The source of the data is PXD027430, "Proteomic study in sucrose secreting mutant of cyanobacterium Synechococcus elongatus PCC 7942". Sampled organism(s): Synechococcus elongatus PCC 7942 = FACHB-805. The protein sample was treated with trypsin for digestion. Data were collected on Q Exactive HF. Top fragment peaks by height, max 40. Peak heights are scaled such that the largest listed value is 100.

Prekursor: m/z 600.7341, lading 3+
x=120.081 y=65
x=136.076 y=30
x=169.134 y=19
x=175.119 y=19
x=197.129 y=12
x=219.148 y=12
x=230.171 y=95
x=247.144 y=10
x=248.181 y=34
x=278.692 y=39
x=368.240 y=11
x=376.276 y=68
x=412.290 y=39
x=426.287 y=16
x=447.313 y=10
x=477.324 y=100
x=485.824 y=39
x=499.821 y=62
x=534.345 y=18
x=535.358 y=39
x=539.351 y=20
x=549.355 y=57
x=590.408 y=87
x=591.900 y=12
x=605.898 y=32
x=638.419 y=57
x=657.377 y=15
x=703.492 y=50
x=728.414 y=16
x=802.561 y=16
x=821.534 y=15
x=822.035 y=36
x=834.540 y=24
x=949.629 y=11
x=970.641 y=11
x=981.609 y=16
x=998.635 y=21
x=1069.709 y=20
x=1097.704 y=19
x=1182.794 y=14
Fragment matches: 376.276 y1, 477.324 y2, 590.408 y3, 703.492 y4, 802.561 y5, 949.629 y6, 278.692 b3^2, 426.287 b6^2, 998.635 b7, 499.821 b7^2, 1097.704 b8, 549.355 b8^2, 605.898 b9^2, 539.351 b3-NH3, 638.419 b4-NH3, 368.240 b5-NH3^2, 834.540 b6-NH3, 981.609 b7-NH3, 970.641 a7, 1069.709 a8, 169.134 internal-VP-CO, 197.129 internal-VP, 219.148 internal-VF-CO, 247.144 internal-VF, 120.081 F immonium, 230.171 whole tag
Sequence: [TMT6plex]-IGRVPVFVILTK[TMT6plex] - near certain, 99%
Calculated monoisotopic mass: 1799.1803 Da
Mass error: +0.1 ppm